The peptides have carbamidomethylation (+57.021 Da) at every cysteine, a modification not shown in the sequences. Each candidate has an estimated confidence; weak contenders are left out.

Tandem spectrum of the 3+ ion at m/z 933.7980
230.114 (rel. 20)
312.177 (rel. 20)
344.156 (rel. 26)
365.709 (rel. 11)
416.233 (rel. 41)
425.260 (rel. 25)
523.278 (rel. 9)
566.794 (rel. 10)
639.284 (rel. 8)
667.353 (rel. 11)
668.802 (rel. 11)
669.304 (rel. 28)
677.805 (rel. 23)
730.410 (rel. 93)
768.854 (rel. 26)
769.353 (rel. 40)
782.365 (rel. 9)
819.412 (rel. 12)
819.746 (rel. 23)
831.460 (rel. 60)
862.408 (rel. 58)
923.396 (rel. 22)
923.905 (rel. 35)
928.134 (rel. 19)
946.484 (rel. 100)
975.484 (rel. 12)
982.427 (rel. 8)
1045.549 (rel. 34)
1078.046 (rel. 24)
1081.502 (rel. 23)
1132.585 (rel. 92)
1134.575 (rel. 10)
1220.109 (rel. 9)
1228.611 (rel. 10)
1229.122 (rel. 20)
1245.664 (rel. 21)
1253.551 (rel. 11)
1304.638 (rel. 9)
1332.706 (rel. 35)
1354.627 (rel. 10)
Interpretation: TGANPGFHEAVGDTLSLSVDTPAHLHR
Chance of being right: 99%
Mods: none; Theoretical neutral mass: 2798.3736 Da; Mass error: -0.5 ppm; Share of listed intensity explained: 78%; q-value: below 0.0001; Stretches of unproven order: T1-A3, P5-F7, E9-A10, G12-D13, P22-H24, H26-R27
Ion assignments:
b_3: 230.114
y_2: 312.177
b_4: 344.156
y_6^2+: 365.709
y_7^2+: 416.233
y_3: 425.260
y_9^2+: 523.278
y_10^2+: 566.794
int(PGFHEA): 639.284
b_14-18^2+: 668.802
b_14^2+: 677.805
y_6: 730.410
b_16-18^2+: 768.854
b_16-17^2+: 769.353
b_8: 782.365
y_7: 831.460
y_8: 946.484
b_10: 982.427
y_9: 1045.549
y_20^2+: 1078.046
b_11: 1081.502
y_10: 1132.585
y_23-17^2+: 1220.109
y_23^2+: 1228.611
y_23^2+ isotope: 1229.122
y_11: 1245.664
b_13: 1253.551
b_26-17^2+: 1304.638
y_12: 1332.706

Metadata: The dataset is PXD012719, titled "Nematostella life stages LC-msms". The sample was sourced from Nematostella vectensis. Proteolysis: trypsin. Spectra were acquired by HCD fragmentation; the instrument was Q Exactive.